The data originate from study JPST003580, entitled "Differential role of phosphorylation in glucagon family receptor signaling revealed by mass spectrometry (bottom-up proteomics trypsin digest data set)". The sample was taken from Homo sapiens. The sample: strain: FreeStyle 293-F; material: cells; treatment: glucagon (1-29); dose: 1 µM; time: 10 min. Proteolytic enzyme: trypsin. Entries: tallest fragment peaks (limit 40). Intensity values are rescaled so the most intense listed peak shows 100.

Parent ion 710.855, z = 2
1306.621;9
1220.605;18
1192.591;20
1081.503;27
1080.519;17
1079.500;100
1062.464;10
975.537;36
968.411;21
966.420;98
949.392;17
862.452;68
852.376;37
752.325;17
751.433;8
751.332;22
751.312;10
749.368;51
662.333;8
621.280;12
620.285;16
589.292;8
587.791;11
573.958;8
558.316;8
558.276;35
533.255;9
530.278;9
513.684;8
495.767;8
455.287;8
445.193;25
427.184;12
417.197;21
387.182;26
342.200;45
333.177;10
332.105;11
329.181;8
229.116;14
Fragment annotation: {"229.116": "b(2)", "329.181": "internal-LNT", "342.200": "b(3)", "387.182": "y(3)-H2O", "455.287": "b(4)", "533.255": "y(4)", "587.791": "y(10)-H2O^2+", "620.285": "y(5)", "751.332": "y(6)", "852.376": "y(7)", "949.392": "y(8)-NH3", "966.420": "y(8)", "1062.464": "y(9)-NH3", "1079.500": "y(9)", "1192.591": "y(10)"}
Interpretation: DLLLNTMSQEEK (high)
Mods: none
Molecular formula: C59H101N15O23S
Bonds covered: 7 of 11
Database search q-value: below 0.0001
From protein: DNA-dependent protein kinase catalytic subunit (PRKDC, P78527)
Position in protein: 3814-3825
Protein's organism: Homo sapiens
Probable co-eluting peptide: ISDEILSDTIGEK (2+, m/z 710.35): y(3) 333.177, b(4) 445.193, b(5) 558.276, y(6) 662.333, y(7) 749.368, y(8) 862.452, y(9) 975.537